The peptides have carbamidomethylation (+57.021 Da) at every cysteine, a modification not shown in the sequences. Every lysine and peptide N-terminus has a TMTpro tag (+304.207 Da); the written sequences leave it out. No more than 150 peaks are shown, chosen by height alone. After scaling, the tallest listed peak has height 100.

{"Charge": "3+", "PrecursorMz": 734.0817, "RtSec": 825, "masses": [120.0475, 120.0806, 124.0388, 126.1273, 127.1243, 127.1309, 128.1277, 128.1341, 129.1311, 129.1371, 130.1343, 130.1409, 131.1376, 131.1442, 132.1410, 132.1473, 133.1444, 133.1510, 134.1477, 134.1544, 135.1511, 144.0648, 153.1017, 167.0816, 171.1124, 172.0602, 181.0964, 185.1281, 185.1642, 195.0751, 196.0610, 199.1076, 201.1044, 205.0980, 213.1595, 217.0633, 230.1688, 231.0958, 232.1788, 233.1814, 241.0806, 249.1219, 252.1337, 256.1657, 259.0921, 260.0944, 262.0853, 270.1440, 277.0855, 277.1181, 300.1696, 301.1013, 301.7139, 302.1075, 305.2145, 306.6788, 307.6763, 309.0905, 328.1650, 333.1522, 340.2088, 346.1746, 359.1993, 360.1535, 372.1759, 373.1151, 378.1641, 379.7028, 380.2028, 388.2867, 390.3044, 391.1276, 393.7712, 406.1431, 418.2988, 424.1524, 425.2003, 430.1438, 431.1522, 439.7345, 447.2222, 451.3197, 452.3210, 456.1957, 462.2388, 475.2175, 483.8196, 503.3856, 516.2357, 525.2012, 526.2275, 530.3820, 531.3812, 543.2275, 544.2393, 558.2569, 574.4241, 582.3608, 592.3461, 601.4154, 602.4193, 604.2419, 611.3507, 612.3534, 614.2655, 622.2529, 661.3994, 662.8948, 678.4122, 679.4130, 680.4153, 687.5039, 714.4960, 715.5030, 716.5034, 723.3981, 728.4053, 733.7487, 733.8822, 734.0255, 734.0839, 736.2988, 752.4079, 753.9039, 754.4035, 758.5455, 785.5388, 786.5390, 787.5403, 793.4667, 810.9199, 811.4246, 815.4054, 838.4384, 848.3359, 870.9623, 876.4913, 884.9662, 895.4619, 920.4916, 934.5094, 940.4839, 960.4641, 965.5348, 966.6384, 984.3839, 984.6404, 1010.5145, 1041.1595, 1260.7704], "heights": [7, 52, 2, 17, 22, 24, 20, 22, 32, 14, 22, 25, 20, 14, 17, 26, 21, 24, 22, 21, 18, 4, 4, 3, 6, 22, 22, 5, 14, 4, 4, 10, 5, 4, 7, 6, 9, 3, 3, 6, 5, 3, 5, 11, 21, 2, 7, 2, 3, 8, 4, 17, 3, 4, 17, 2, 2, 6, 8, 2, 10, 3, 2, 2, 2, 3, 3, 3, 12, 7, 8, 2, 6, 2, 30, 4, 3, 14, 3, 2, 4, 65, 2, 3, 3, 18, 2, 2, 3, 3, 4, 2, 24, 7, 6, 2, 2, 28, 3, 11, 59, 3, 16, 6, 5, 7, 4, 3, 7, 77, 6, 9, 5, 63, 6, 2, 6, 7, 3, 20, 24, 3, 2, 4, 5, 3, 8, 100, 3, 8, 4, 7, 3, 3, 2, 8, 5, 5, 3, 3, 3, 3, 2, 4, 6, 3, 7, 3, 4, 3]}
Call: ILALAPTFEM[Oxidation]NPMK [firm, 99%]
Mods: oxidation on M10
Formula: C88[13C]14H168N18[15N]4O26S2
Intensity explained: 72%
Protein: Contactin-1 (CNTN1, Q12860)
Residues: 408-421
Observed mass: 2199.223 Da
Order taken from the database: P6-T7, F8-E9, M10-N11
Annotated peaks: Imm-F = 120.0806 | reporter ion = 126.1273 | reporter ion = 127.1243 | reporter ion = 127.1309 | reporter ion = 128.1277 | reporter ion = 128.1341 | reporter ion = 129.1311 | reporter ion = 129.1371 | reporter ion = 130.1343 | reporter ion = 130.1409 | reporter ion = 131.1376 | reporter ion = 131.1442 | reporter ion = 132.1410 | reporter ion = 132.1473 | reporter ion = 133.1444 | reporter ion = 133.1510 | reporter ion = 134.1477 | reporter ion = 134.1544 | reporter ion = 135.1511 | int. PT-CO = 171.1124 | int. PT-H2O = 181.0964 | int. LA = 185.1281 | int. PT = 199.1076 | int. TF = 249.1219 | int. APT-H2O = 252.1337 | int. ALA = 256.1657 | int. M[Oxidation]N = 262.0853 | int. APT = 270.1440 | int. EM[Oxidation] = 277.0855 | int. FE = 277.1181 | cleaved tag = 305.2145 | int. PTF-H2O = 328.1650 | y3^2+ = 340.2088 | int. PTF = 346.1746 | int. TFE-H2O = 360.1535 | int. EM[Oxidation]N-H2O = 373.1151 | int. TFE = 378.1641 | a1 = 390.3044 | int. EM[Oxidation]N = 391.1276 | int. FEM[Oxidation]-H2O = 406.1431 | b1 = 418.2988 | int. FEM[Oxidation] = 424.1524 | y1 = 451.3197 | y1 iso1 = 452.3210 | y5-NH3^2+ = 462.2388 | int. PTFE = 475.2175 | a2 = 503.3856 | int. TFEM[Oxidation] = 525.2012 | b2 = 531.3812 | a3 = 574.4241 | y2 = 582.3608 | b3 = 602.4193 | int. PTFEM[Oxidation] = 622.2529 | y3-H2O = 661.3994 | y3 = 679.4130 | y3 iso1 = 680.4153 | a4 = 687.5039 | b4 = 715.5030 | b4 iso1 = 716.5034 | precursor-NH3^3+ = 728.4053 | precursor^3+ = 734.0839 | int. PTFEM[Oxidation]N = 736.2988 | a5 = 758.5455 | b5 = 786.5390 | b5 iso1 = 787.5403 | y5-CH4SO = 876.4913 | y5 = 940.4839 | b7-H2O = 966.6384 | b7 = 984.6404

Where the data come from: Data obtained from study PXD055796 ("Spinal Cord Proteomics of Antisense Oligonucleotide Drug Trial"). Sample organism: Homo sapiens. The sample: run type: fraction series; material: spinal cord tissue; extract: high-pH reversed-phase peptide fraction; fraction: 43. The proteins had been digested by trypsin. Precursors were fragmented using HCD; instrument: Orbitrap Astral.